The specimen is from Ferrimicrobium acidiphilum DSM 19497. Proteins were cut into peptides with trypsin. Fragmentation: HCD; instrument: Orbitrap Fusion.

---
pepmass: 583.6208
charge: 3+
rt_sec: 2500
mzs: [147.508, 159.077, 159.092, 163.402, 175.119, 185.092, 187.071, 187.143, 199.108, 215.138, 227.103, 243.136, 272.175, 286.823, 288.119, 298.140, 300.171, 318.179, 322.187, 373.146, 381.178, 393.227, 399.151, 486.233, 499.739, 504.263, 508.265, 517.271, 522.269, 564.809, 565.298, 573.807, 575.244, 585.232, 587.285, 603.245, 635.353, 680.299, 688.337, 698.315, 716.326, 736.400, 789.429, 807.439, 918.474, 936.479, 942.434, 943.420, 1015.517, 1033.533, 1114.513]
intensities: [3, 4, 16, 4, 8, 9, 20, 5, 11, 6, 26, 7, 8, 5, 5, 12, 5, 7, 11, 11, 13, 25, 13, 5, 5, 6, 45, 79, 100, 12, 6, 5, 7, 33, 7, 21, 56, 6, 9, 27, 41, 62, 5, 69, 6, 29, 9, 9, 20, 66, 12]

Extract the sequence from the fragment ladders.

The precursor ion (m/z 583.6208, charge 3+) has a neutral mass of 1747.841 Da.

y ions in order from the C-terminus, measured from water plus a proton (19.018):
y1 175.119: +156.101 = R
y2 322.187: +147.068 = F
y3 393.227: +71.040 = A
y4 522.269: +129.042 = E
y5 635.353: +113.084 = L/I
y6 736.400: +101.047 = T
y7 807.439: +71.039 = A
y8 936.479: +129.040 = E
y9 1033.533: +97.054 = P
From the last y ion to the whole peptide (MH+): 715.31 = an unresolved gap

The b ladder begins at 1.007 (a proton) and is read from the N-terminus:
b(n) 288.119: +287.112 = a gap (could be T + W, in either order)
b(n) 603.245: +315.126 = a gap (could be E + W, in either order)
b(n) 716.326: +113.081 = L/I
b(n) 1114.513: +398.187 = an unresolved gap

What the steps support is (287.112 Da)(315.126 Da)LPEATLEAFR; they leave the rest open. L = Leu or Ile.

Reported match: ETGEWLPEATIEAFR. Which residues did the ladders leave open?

287.112 = ETG (calculated 287.112)
315.126 = EW (calculated 315.122)
Whole peptide: calculated 1747.842 Da, measured 1747.841.

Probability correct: 99%
Identified fragments: internal TG at 159.077; immonium W at 159.092; y1 at 175.119; internal GE at 187.071; internal TI-CO at 187.143; internal PE-CO at 199.108; internal TI at 215.138; internal PE at 227.103; internal IE at 243.136; internal WL-CO at 272.175; b3 at 288.119; internal PEA at 298.140; internal WL at 300.171; y5(2+) at 318.179; y2 at 322.187; y3 at 393.227; b4-H2O at 399.151; internal GEWL at 486.233; y4-H2O at 504.263; y9-H2O(2+) at 508.265; y9(2+) at 517.271; y4 at 522.269; y10-H2O(2+) at 564.809; y10-NH3(2+) at 565.298; y10(2+) at 573.807; a5 at 575.244; b5-H2O at 585.232; b5 at 603.245; y5 at 635.353; b6-H2O at 698.315; b6 at 716.326; y6 at 736.400; y7-H2O at 789.429; y7 at 807.439; y8-H2O at 918.474; y8 at 936.479; y9-H2O at 1015.517; y9 at 1033.533; b10 at 1114.513